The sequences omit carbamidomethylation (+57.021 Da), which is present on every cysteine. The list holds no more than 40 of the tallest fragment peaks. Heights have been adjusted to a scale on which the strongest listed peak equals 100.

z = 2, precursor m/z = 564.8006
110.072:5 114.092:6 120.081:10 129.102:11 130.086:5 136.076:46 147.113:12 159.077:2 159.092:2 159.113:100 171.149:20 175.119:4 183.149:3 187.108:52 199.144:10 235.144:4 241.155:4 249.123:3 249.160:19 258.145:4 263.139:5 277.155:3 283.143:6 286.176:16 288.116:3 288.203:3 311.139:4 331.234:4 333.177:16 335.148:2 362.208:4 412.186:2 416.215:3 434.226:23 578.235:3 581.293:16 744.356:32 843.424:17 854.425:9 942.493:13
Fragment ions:
120.081  imm. F
129.102  y1-H2O
130.086  y1-NH3
136.076  imm. Y
147.113  y1
159.077  int. TG
159.113  a2
171.149  int. VV-CO
187.108  b2
199.144  int. VV
235.144  int. VY-CO
249.123  int. FT
258.145  y2-H2O
263.139  int. VY
283.143  int. YF-CO
286.176  b3
311.139  int. YF
333.177  y3
362.208  int. VVY
412.186  int. YFT
416.215  y4-H2O
434.226  y4
581.293  y5
744.356  y6
843.424  y7
942.493  y8
Plausible peptides:
  SVVVYFTGEK: secure, 99%
PTMs: none
Calculated mass: 1127.5863 Da
Mass error: +0.3 ppm
Explained intensity: 86%
Backbone bonds with an ion: 7 of 9
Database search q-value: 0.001
Protein: Thioredoxin domain-containing protein 17 (LOC118266698, A0A2H1VFA7)
Protein positions: 26-35
Precursor neutral mass: 1127.587 Da

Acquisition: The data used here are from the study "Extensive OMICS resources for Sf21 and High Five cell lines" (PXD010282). Species in the dataset: Spodoptera frugiperda and Trichoplusia ni. Experimental condition: strain: Sf21; material: cells; extract: tryptic peptides, high pH reversed-phase prefractionated; method: MaxQuant Andromeda peak list, HCD FTMS. Proteolysis was carried out with trypsin. Processing: isotope clusters collapsed and converted to charge 1; other peaks left as measured.